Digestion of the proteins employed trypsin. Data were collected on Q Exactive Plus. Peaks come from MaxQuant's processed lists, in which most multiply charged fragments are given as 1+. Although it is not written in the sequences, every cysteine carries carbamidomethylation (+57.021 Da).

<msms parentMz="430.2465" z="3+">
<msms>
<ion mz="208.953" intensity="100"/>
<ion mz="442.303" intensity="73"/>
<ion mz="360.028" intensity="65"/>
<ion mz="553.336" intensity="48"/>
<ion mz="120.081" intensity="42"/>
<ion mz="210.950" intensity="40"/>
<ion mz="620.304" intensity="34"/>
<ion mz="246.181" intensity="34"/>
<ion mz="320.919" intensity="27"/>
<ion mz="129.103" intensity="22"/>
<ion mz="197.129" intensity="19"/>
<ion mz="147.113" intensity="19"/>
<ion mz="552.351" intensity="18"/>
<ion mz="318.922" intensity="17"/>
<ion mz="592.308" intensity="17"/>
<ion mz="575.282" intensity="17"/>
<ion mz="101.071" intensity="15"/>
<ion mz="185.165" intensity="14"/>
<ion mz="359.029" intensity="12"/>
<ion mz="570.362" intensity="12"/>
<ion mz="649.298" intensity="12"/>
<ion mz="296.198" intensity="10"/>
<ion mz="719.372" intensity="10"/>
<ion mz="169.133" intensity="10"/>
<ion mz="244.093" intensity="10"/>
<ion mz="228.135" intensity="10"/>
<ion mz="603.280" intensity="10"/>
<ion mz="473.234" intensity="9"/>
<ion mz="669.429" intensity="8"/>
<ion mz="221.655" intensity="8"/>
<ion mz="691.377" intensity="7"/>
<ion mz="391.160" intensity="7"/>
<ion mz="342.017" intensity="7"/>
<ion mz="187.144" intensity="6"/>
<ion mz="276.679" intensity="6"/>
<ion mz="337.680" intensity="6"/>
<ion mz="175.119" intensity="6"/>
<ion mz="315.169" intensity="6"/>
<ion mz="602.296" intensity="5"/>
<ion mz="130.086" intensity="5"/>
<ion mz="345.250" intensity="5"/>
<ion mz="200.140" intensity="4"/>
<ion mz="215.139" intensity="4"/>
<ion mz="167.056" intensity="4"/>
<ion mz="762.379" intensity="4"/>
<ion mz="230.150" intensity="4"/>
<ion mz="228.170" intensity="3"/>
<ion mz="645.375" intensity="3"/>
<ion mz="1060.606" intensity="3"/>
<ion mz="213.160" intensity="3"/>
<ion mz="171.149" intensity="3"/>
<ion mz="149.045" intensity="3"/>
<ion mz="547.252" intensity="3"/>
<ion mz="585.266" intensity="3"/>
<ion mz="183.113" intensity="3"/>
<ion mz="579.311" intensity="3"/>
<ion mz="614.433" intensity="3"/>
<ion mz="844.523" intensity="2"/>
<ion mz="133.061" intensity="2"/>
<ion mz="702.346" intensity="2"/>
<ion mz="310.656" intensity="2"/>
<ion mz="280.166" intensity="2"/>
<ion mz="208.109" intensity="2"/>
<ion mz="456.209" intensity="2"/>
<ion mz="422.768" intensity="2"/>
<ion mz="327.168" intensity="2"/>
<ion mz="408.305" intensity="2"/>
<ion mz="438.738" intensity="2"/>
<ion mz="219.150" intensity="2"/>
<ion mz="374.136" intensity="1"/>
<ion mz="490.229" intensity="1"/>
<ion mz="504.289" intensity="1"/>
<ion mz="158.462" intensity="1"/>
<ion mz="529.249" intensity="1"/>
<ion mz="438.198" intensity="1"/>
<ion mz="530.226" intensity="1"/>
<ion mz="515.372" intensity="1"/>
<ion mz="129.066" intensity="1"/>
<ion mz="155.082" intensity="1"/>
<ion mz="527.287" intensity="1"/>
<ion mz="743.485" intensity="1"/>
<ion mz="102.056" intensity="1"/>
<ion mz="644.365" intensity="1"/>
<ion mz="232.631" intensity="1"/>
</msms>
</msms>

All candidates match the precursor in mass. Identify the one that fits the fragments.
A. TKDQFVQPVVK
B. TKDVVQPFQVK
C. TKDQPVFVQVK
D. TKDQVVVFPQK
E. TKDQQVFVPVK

Answer: A
b and y ions with a match: 12 for A, 3 for B, 4 for C, 3 for D and 6 for E.

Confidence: 99%
Fragment assignments: [(147.113, "y1"), (246.181, "y2"), (345.250, "y3"), (442.303, "y4"), (221.655, "y4^2+"), (570.362, "y5"), (669.429, "y6"), (230.150, "b2"), (473.234, "b4"), (620.304, "b5"), (310.656, "b5^2+"), (719.372, "b6"), (129.103, "y1-H2O"), (130.086, "y1-NH3"), (228.170, "y2-H2O"), (553.336, "y5-NH3"), (327.168, "b3-H2O"), (456.209, "b4-NH3"), (602.296, "b5-H2O"), (603.280, "b5-NH3"), (702.346, "b6-NH3"), (592.308, "a5"), (691.377, "a6"), (296.198, "int PVV"), (391.160, "int DQF"), (490.229, "int DQFV"), (101.071, "Q immonium"), (120.081, "F immonium")]